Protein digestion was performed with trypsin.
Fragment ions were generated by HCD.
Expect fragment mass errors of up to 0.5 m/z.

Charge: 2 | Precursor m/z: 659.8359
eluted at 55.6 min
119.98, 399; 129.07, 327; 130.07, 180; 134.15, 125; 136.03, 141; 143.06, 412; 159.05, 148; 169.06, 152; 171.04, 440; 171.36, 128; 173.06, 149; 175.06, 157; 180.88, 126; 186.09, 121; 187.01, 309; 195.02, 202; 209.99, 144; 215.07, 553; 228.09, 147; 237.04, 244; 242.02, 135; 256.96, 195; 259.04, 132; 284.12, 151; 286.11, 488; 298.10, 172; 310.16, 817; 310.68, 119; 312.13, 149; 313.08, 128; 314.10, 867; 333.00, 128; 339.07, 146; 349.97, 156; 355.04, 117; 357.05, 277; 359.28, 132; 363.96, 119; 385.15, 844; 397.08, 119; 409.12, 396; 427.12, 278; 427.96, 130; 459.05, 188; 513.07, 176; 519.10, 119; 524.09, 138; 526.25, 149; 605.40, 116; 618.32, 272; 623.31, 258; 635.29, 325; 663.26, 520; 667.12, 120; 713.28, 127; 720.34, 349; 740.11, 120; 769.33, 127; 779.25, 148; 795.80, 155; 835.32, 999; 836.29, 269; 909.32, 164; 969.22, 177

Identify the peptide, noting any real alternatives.
VDVAVPDVDVHGP
Match probability: 0.99
Lower-ranked matches: none in contention

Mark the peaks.
y(2) (173.06), a(2) (187.01), b(2) (215.07), a(3) (286.11), y(3) (310.16), y(6)++ (312.13), b(3) (314.10), b(4) (385.15), y(4) (409.12), y(5) (524.09), y(6) (623.31), y(8) (835.32), y(8) iso1 (836.29)

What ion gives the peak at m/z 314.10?
That's b(3) at m/z 314.10, in other words the first 3 residues (VDV), charge 1+.